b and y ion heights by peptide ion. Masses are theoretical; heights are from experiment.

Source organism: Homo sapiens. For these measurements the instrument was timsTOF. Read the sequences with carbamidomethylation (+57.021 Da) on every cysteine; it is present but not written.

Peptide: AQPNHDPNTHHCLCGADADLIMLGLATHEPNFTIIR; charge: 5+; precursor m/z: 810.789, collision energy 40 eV
(288.203, 44) <y2>
(401.287, 35) <y3>
(430.753, 24) <y7++>
(502.335, 29) <y4>
(556.747, 48) <b10++>
(563.804, 74) <y9++>
(614.328, 53) <y10++>
(625.276, 18) <b11++>
(649.403, 41) <y5>
(649.846, 51) <y11++>
(663.284, 38) <b6>
(705.292, 100) <b12++>
(734.899, 77) <y13++>
(761.834, 31) <b13++>
(763.446, 30) <y6>
(791.441, 74) <y14++>
(841.849, 31) <b14++>
(856.961, 19) <y15++>
(860.499, 71) <y7>
(870.360, 42) <b15++>
(905.878, 26) <b16++>
(913.503, 34) <y16++>
(963.392, 30) <b17++>
(975.428, 48) <b9>
(989.541, 26) <y8>
(998.910, 30) <b18++>
(1027.559, 26) <y18++>
(1056.424, 33) <b19++>
(1112.966, 65) <b20++>
(1126.600, 15) <y9>
(1169.508, 36) <b21++>
(1298.685, 47) <y11>

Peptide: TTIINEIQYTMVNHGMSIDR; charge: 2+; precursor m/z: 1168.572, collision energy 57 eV
(316.187, 100) <b3>
(429.271, 60) <b4>
(490.262, 64) <y4>
(543.314, 70) <b5>
(621.302, 22) <y5>
(672.356, 65) <b6>
(678.324, 50) <y6>
(815.383, 32) <y7>
(913.499, 55) <b8>
(929.426, 46) <y8>
(1076.562, 29) <b9>
(1260.582, 46) <y11>
(1423.646, 52) <y12>
(1551.704, 32) <y13>

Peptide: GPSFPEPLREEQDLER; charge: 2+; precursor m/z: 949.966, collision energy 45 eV
(389.182, 82) <b4>
(417.246, 90) <y3>
(615.277, 49) <b6>
(660.331, 100) <y5>
(918.416, 40) <y7>
(981.515, 11) <b9>
(1110.558, 43) <b10>

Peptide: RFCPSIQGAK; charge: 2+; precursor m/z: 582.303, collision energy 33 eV
(464.207, 62) <b3>
(648.292, 100) <b5>
(700.399, 21) <y7>
(761.376, 46) <b6>
(889.435, 41) <b7>
(946.456, 79) <b8>
(1007.498, 57) <y9>
(1017.493, 34) <b9>

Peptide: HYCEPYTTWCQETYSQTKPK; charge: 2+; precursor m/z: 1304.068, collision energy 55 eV
(301.130, 100) <b2>
(590.203, 70) <b4>
(688.399, 68) <y6>
(850.319, 58) <b6>
(951.367, 94) <b7>

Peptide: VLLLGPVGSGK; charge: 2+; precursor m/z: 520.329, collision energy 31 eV
(326.244, 100) <b3>
(447.256, 16) <y5>
(544.309, 31) <y6>
(601.330, 90) <y7>
(714.414, 67) <y8>
(827.499, 38) <y9>

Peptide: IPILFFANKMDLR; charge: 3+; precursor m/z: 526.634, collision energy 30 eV
(211.144, 75) <b2>
(324.228, 46) <b3>
(571.295, 39) <y9++>
(627.837, 100) <y10++>
(684.379, 46) <y11++>
(732.905, 89) <y12++>
(847.445, 37) <y7>
(1141.582, 25) <y9>
(1254.666, 8) <y10>

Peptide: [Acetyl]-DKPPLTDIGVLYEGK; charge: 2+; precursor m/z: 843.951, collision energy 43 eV
(496.240, 100) <y4>
(593.329, 59) <b5>
(609.324, 84) <y5>
(809.404, 77) <b7>
(979.509, 85) <b9>
(1078.578, 80) <b10>
(1191.662, 88) <b11>

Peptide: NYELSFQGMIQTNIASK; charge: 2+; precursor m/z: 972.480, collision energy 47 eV
(407.156, 48) <b3>
(418.266, 100) <y4>
(520.240, 48) <b4>
(633.357, 32) <y6>
(754.341, 46) <b6>
(874.499, 40) <y8>
(882.399, 51) <b7>
(1005.540, 8) <y9>
(1062.561, 34) <y10>
(1070.461, 33) <b9>
(1337.688, 7) <y12>

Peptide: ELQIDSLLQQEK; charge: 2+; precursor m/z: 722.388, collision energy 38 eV
(243.134, 68) <b2>
(276.155, 55) <y2>
(371.193, 69) <b3>
(404.214, 51) <y3>
(484.277, 38) <b4>
(532.273, 50) <y4>
(599.304, 96) <b5>
(645.357, 100) <y5>
(686.336, 47) <b6>
(758.441, 8) <y6>
(845.473, 78) <y7>
(912.504, 23) <b8>
(960.500, 90) <y8>
(1040.562, 39) <b9>
(1073.584, 60) <y9>
(1201.642, 35) <y10>

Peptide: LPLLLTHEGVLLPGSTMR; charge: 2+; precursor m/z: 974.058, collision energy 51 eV
(324.228, 35) <b3>
(407.207, 15) <y3>
(437.312, 37) <b4>
(550.396, 32) <b5>
(648.313, 47) <y6>
(651.444, 22) <b6>
(761.397, 18) <y7>
(788.503, 15) <b7>
(874.482, 20) <y8>
(917.545, 14) <b8>
(973.550, 29) <y9>
(974.567, 100) <b9>
(1030.571, 31) <y10>
(1073.635, 28) <b10>
(1159.614, 32) <y11>
(1186.719, 10) <b11>
(1296.673, 10) <y12>
(1397.721, 29) <y13>
(1623.889, 24) <y15>

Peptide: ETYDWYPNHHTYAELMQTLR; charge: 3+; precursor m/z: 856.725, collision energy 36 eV
(648.350, 70) <y5>
(681.845, 50) <y11++>
(695.267, 55) <b5>
(807.396, 83) <y13++>
(855.923, 78) <y14++>
(858.330, 100) <b6>
(890.476, 58) <y7>
(937.454, 78) <y15++>
(1030.494, 47) <y16++>
(1088.007, 9) <y17++>
(1124.577, 47) <y9>

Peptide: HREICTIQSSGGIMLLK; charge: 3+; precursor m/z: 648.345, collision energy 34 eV
(348.666, 100) <b5++>
(373.281, 45) <y3>
(399.190, 54) <b6++>
(423.210, 28) <b3>
(504.321, 28) <y4>
(519.761, 50) <b8++>
(536.294, 36) <b4>
(563.277, 64) <b9++>
(606.793, 78) <b10++>
(617.405, 38) <y5>
(663.815, 89) <b12++>
(674.427, 31) <y6>
(696.325, 34) <b5>
(720.357, 63) <b13++>
(731.448, 46) <y7>
(785.877, 57) <b14++>
(797.372, 54) <b6>
(818.480, 36) <y8>
(905.512, 33) <y9>
(910.456, 51) <b7>
(1033.571, 68) <y10>